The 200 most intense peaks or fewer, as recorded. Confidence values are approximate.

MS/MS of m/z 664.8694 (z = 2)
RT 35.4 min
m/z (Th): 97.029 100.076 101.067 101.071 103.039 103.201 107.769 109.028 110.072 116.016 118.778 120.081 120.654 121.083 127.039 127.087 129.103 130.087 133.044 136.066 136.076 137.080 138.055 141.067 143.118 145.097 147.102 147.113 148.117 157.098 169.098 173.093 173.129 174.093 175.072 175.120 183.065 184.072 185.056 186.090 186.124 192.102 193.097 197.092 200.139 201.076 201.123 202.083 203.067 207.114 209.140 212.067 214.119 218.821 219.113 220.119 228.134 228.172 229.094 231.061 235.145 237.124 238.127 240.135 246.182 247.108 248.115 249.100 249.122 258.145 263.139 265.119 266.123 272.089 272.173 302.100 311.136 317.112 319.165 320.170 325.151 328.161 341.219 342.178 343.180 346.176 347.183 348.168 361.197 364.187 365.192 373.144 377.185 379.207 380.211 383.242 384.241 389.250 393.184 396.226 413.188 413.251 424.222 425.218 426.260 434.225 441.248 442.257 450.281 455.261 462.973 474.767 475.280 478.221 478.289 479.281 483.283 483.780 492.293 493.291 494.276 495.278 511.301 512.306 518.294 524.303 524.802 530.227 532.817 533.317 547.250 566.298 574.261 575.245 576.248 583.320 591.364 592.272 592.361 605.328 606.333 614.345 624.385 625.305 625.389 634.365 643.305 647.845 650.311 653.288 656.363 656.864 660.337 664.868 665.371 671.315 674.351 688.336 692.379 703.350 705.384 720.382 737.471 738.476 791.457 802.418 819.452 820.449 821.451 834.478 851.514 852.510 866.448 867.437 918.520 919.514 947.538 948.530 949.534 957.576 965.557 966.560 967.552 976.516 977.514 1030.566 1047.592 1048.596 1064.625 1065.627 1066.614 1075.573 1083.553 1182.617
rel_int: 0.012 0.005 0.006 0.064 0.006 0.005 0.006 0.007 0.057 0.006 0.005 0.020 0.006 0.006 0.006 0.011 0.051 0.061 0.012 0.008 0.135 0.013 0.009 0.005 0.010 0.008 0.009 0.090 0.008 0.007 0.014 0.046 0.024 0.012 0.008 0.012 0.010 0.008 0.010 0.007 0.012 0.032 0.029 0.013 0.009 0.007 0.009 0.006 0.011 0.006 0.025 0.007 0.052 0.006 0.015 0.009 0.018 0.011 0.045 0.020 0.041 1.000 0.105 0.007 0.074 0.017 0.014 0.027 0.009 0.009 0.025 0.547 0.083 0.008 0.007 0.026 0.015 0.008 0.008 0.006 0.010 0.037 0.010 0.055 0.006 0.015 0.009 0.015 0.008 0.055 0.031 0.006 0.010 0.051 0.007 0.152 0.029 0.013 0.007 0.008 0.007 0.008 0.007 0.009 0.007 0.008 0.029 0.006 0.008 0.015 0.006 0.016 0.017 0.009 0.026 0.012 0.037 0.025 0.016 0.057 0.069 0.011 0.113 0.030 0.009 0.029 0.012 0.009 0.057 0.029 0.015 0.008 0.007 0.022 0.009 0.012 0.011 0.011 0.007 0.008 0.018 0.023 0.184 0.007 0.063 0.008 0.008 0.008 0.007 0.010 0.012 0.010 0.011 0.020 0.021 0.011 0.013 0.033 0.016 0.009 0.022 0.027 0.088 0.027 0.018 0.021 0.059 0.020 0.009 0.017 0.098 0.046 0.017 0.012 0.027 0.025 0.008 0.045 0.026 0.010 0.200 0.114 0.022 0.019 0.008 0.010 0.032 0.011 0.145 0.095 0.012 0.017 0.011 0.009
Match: TYVNNLIQHVK 99%
Mass error: -0.4 ppm
Bonds covered: 10 of 10
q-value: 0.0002
Ion assignments:
  237.124 a2
  265.119 b2
  965.557 y8
  624.385 y5
  383.242 y3
  1064.625 y9
  136.076 immonium Y
  966.560 y8 iso1
  511.301 y4
  238.127 a2 iso1
  851.514 y7
  1065.627 y9 iso1
  147.113 y1
  737.471 y6
  266.123 b2 iso1
  246.182 y2
  494.276 y4-NH3
  101.071 immonium Q
  625.389 y5 iso1
  130.087 y1-NH3
  493.291 y4-H2O
  110.072 immonium H
  532.817 y9^2
  342.178 int. NNL
  364.187 b3
  214.119 int. VN
  129.103 y1-H2O
  379.207 int. IQH
  852.510 y7 iso1
  229.094 int. NN
  948.530 y8-NH3
  235.145 int. YV-CO
  328.161 int. VNN
  483.283 y8^2
  688.336 b6-NH3
  1047.592 y9-NH3
  365.192 int. QHV
  512.306 y4 iso1
  524.303 y9-NH3^2
  533.317 y9^2 iso1
  441.248 int. VNNL
  738.476 y6 iso1
  949.534 y8-NH3 iso1
  263.139 int. YV
  483.780 y8^2 iso1
  614.345 y10^2
  575.245 b5-NH3
  665.371 parent^2 iso1
  664.868 parent^2
  228.134 int. NL
  247.108 b2-H2O
  474.767 y8-NH3^2
  492.293 int. LIQH
  455.261 int. NNLI
  346.176 b3-H2O
  137.080 immonium Y iso1
  656.363 parent-NH3^2
  186.124 int. VN-CO
  524.802 y9-NH3^2 iso1
  228.172 y2-H2O
  495.278 y4-NH3 iso1
  1083.553 b9
  592.272 b5
  1048.596 y9-NH3 iso1
  341.219 int. NLI
  377.185 int. YVN
  656.864 parent-NH3^2 iso1
  576.248 b5-NH3 iso1
  200.139 int. NL-CO
  148.117 y1 iso1
  574.261 b5-H2O
  380.211 int. IQH iso1
  426.260 y7^2
  343.180 int. NNL iso1

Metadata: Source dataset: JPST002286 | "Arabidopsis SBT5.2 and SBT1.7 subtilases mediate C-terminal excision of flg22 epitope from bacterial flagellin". Sample conditions: organism: Arabidopsis thaliana; strain: Columbia; material: submerged culture medium; genotype: wild type; medium: B5 liquid medium with 1% sucrose; extract: Lys-C/trypsin digest. The digest was prepared with trypsin. MS/MS on Q Exactive, fragmentation by HCD.